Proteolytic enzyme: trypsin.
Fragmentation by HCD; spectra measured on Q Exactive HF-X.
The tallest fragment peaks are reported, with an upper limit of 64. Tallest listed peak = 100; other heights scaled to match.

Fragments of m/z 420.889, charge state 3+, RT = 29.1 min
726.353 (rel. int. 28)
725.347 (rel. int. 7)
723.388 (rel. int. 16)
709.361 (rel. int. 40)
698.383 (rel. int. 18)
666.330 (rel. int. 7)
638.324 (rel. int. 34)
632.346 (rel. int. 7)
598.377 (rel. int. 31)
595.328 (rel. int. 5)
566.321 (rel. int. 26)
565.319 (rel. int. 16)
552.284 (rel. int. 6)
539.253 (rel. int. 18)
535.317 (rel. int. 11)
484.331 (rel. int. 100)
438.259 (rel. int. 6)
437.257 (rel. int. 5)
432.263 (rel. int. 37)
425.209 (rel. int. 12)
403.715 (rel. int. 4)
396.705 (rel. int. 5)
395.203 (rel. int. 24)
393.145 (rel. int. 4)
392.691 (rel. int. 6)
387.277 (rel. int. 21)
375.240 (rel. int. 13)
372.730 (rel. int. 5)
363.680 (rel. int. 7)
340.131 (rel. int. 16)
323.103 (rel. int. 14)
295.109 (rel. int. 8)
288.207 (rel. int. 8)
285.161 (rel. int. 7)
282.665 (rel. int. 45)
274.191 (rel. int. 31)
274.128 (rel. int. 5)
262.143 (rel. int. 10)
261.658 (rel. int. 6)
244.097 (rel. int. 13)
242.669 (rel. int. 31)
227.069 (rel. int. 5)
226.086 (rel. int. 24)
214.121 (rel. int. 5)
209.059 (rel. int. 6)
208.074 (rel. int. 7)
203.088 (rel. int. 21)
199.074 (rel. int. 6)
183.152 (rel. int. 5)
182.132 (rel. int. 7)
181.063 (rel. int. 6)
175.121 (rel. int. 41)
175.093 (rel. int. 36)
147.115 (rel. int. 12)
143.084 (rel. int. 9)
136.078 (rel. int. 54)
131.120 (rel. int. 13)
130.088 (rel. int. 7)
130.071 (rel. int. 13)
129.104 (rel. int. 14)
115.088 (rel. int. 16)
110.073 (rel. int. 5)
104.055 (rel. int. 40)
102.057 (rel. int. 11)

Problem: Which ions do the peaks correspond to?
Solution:
| m/z | ion |
|---|---|
| 175.121 | y(1) |
| 288.207 | y(2) |
| 375.240 | y(3) |
| 432.263 | y(4) |
| 595.328 | y(5) |
| 552.284 | b(5) |
| 666.330 | b(6) |
| 102.057 | imm(E) |
| 110.073 | imm(H) |
| 136.078 | imm(Y) |

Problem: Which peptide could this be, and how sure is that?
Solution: LTHAENYGSIR, 99%

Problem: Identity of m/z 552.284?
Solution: Peak at m/z 552.284, assigned b(5): the first 5 residues (LTHAE), charge 1+.